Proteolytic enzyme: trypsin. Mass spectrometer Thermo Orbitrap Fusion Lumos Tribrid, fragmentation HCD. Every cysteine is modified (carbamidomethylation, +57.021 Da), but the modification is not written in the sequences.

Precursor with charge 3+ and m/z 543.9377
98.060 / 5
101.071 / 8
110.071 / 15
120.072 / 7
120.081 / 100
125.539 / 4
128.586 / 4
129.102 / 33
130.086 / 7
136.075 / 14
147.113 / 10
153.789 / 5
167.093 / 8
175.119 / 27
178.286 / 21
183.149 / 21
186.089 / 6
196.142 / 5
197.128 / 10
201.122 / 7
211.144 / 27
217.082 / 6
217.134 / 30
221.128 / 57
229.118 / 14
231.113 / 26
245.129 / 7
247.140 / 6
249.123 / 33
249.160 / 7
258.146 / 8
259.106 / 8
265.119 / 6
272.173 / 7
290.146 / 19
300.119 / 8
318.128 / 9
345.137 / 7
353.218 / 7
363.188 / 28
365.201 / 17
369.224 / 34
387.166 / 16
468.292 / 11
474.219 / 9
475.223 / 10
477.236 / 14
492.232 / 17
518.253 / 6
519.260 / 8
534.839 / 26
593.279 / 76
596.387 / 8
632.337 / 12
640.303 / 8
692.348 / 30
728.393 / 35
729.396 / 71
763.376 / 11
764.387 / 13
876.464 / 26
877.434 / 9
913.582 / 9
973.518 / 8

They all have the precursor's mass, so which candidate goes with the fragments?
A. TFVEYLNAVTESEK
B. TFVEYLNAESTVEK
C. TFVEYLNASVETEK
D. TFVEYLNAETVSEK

Answer A: TFVEYLNAVTESEK.

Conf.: 99%
Identified fragments:
y1: 147.113
y3: 363.188
y4: 492.232
y5: 593.279
y6: 692.348
y7: 763.376
y8: 877.434
b2: 249.123
b4: 477.236
b5: 640.303
y1-H2O: 129.102
y1-NH3: 130.086
y2-H2O: 258.146
y4-H2O: 474.219
b2-H2O: 231.113
a2: 221.128
int. NA: 186.089
int. VT: 201.122
int. ES: 217.082
int. VE: 229.118
int. TES-H2O: 300.119
int. TES: 318.128
imm F: 120.081
imm Y: 136.075